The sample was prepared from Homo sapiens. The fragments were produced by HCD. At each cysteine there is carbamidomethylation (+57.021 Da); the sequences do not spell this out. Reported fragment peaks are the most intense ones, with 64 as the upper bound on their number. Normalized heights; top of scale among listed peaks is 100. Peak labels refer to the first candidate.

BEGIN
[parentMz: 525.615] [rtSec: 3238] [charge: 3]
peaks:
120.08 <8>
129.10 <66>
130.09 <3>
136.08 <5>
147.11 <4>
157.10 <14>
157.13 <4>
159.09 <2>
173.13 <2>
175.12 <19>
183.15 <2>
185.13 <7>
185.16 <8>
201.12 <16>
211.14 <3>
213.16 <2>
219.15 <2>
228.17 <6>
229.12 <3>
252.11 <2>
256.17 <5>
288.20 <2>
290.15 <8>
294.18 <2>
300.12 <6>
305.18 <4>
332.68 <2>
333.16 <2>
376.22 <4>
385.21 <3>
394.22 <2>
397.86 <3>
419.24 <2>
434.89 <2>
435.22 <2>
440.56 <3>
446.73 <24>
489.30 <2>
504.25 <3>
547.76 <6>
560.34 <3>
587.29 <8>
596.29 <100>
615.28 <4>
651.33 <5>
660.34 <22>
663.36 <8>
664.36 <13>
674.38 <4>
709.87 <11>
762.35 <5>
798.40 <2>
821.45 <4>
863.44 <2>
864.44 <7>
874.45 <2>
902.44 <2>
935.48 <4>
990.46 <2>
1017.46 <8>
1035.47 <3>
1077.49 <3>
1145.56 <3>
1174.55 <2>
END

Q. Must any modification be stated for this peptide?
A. Yes, the peptide bears carbamylation on the N-terminus.

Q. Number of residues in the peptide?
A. 13 residues long.

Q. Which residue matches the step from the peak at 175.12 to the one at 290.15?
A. The match is aspartate (D): gap 115.03, residue mass 115.03.

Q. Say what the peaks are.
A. 175.12 y1 +R | 290.15 y2 +D | 446.73 y7++ | 504.25 y8++ +D | 547.76 y9++ +S | 596.29 y10++ +P | 397.86 y10+++ | 660.34 y11++ +K | 440.56 y11+++ | 709.87 y12++ +V | 157.10 b1 +[Carbamyl]-I | 256.17 b2 +V | 615.28 y5-NH3 | 762.35 y6-NH3 | 874.45 y7-H2O | 990.46 y8-NH3 | 1077.49 y9-NH3 | 1174.55 y10-NH3 | 587.29 y10-H2O++ | 651.33 y11-H2O++ | 129.10 a1 | 228.17 a2 | 201.12 int. DI-CO | 229.12 int. DI | 300.12 int. PSD | 120.08 imm. F

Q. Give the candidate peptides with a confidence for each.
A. [Carbamyl]-IVKPSDIFGREDR
Est. probability: 99%